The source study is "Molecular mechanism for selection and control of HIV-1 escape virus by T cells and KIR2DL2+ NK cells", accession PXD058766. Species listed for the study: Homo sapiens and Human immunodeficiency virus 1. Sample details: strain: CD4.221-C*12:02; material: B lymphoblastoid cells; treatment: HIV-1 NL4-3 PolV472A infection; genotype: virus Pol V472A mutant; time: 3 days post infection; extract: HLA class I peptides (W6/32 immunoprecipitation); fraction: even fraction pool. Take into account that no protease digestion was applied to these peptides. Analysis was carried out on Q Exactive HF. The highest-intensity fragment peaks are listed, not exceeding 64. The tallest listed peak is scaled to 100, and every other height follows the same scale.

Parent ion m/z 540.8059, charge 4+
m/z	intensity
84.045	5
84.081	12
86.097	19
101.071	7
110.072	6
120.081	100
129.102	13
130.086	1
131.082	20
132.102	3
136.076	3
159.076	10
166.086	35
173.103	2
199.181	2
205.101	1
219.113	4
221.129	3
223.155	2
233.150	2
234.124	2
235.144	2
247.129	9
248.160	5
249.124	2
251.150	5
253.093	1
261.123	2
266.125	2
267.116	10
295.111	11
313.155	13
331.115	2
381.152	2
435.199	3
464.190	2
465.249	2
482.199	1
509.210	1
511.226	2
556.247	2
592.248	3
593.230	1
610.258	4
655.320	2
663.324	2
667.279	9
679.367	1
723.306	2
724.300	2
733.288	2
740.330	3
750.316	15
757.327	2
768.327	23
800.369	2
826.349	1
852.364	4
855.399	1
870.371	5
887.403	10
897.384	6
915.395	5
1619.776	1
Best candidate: IHLHKYVVVYFREIDTK
Posterior probability: 0.60
Next best: nothing close
Annotated peaks: immonium E-H2O at 84.05, immonium K-NH3 at 84.08, immonium L/I at 86.10, immonium H at 110.07, immonium F at 120.08, y1-H2O at 129.10, y1-NH3 at 130.09, immonium Y at 136.08, a2 at 223.16, y2 at 248.16, b2 at 251.15